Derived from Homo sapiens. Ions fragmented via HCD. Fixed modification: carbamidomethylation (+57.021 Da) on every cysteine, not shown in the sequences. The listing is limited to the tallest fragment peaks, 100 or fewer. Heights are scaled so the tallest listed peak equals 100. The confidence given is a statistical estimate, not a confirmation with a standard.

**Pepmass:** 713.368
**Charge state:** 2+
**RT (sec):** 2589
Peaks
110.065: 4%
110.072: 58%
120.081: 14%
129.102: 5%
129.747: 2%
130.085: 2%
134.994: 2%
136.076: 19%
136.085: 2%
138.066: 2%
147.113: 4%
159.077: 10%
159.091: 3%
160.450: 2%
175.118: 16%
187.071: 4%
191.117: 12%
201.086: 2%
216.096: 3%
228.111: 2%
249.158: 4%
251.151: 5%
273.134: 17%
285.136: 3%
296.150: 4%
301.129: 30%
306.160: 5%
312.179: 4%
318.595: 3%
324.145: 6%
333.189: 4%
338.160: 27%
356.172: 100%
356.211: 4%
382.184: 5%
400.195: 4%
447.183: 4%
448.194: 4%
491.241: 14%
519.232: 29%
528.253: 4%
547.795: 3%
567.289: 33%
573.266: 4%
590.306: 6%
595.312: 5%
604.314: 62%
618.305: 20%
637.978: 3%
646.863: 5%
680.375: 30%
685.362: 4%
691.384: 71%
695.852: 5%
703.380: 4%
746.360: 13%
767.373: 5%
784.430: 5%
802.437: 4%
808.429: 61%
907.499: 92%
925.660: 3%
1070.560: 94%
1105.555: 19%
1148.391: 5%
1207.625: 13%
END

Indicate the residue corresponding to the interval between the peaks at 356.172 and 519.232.
The spacing comes out at 163.060. That corresponds to tyrosine (Y), residue mass 163.063.

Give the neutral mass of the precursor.
First m/z − 1.00728, then × 2: 1424.721 Da.

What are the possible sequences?
AFHYVQLGTAYR [99%]

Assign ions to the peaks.
175.118: y1, 567.289: y5, 680.375: y6, 808.429: y7, 907.499: y8, 1070.560: y9, 1207.625: y10, 604.314: y10++, 356.172: b3, 519.232: b4, 618.305: b5, 746.360: b6, 595.312: y10-H2O++, 338.160: b3-H2O, 191.117: a2, 491.241: a4, 590.306: a5, 159.077: int(GT), 273.134: int(HY-CO), 285.136: int(FH), 301.129: int(HY), 400.195: int(HYV), 448.194: int(FHY), 528.253: int(HYVQ), 110.072: imm H, 120.081: imm F, 136.076: imm Y

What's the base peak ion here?
What appears at m/z 356.172 is b3, namely the first 3 residues (AFH), charge 1+.

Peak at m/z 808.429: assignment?
The peak at m/z 808.429 is the ion y7, which here means the last 7 residues (QLGTAYR), charge 1+.